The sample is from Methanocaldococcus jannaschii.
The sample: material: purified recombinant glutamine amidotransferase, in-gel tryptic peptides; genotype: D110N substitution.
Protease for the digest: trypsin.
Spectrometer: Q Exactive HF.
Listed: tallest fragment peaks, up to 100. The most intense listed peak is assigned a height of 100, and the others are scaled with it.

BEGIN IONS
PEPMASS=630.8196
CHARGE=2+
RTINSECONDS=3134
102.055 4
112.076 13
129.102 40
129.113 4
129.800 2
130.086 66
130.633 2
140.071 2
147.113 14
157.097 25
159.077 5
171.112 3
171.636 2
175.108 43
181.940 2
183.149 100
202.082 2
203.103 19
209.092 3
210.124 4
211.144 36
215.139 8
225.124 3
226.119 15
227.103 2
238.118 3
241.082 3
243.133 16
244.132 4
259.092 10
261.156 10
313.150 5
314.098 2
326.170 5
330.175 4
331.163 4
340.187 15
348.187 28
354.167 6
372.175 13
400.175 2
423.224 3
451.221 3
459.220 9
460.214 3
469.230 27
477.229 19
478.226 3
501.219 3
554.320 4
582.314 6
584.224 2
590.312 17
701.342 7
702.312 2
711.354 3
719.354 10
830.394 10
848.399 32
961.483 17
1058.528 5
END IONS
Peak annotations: imm(E) = 102.055 | y1-H2O = 129.102 | y1-NH3 = 130.086 | y1 = 147.113 | a2 = 175.108 | PL-CO internal = 183.149 | SN internal = 202.082 | b2 = 203.103 | PL internal = 211.144 | LE-CO internal = 215.139 | LE-H2O internal = 225.124 | EE-H2O internal = 241.082 | LE internal = 243.133 | y2-NH3 = 244.132 | EE internal = 259.092 | y2 = 261.156 | y3-H2O = 330.175 | y3-NH3 = 331.163 | PLE internal = 340.187 | y3 = 348.187 | LEE-H2O internal = 354.167 | LEE internal = 372.175 | y4-H2O = 459.220 | PLEE internal = 469.230 | y4 = 477.229 | EEIE internal = 501.219 | PLEEI internal = 582.314 | y5 = 590.312 | y6-H2O = 701.342 | PLEEIE internal = 711.354 | y6 = 719.354 | y7-H2O = 830.394 | y7 = 848.399 | y8 = 961.483 | y9 = 1058.528
Rank 1: TTPLEEIESNK
Posterior probability: 99%
Lower-ranked matches: none
Modified residues: none | Precursor error: +0.1 ppm | Matched intensity: 84% | Species: Methanocaldococcus jannaschii | Termini: one end was not made by the enzyme | Residues the ladder does not order: none